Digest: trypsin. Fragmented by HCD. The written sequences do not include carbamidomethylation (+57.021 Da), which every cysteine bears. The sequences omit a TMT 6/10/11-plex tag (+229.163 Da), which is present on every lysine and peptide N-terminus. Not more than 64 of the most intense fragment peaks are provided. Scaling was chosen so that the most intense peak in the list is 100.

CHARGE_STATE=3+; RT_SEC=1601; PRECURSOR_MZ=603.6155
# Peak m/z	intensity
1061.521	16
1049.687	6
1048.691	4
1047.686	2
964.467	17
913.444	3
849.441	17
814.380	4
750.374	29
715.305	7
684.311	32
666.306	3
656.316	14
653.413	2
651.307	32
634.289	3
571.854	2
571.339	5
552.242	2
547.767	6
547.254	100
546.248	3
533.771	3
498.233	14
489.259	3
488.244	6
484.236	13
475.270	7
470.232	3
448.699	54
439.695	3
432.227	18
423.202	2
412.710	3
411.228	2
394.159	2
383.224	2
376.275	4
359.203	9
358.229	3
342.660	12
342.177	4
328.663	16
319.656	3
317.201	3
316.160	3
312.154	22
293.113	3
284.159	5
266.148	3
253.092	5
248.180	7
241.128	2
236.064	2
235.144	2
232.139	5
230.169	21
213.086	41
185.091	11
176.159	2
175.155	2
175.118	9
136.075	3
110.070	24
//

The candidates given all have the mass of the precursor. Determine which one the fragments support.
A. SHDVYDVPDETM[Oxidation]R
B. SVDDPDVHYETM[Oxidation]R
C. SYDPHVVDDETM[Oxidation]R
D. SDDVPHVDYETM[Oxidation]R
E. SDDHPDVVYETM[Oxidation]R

Option E: SDDHPDVVYETM[Oxidation]R.

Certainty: 0.99
Identified fragments: 110.070 (imm(H)) | 136.075 (imm(Y)) | 175.118 (y1) | 185.091 (int PD-CO) | 213.086 (int PD) | 230.169 (cleaved tag) | 253.092 (int DH) | 293.113 (int YE) | 312.154 (int PDV) | 317.201 (b1) | 342.660 (b4++) | 359.203 (y3-CH4SO) | 394.159 (int YET) | 423.202 (y3) | 432.227 (b2) | 439.695 (b6-H2O++) | 448.699 (b6++) | 488.244 (y4-CH4SO) | 498.233 (b7++) | 547.254 (b3) | 547.767 (b8++) | 552.242 (y4) | 651.307 (y5-CH4SO) | 656.316 (a4) | 666.306 (b4-H2O) | 684.311 (b4) | 715.305 (y5) | 750.374 (y6-CH4SO) | 814.380 (y6) | 849.441 (y7-CH4SO) | 913.444 (y7) | 964.467 (y8-CH4SO) | 1061.521 (y9-CH4SO)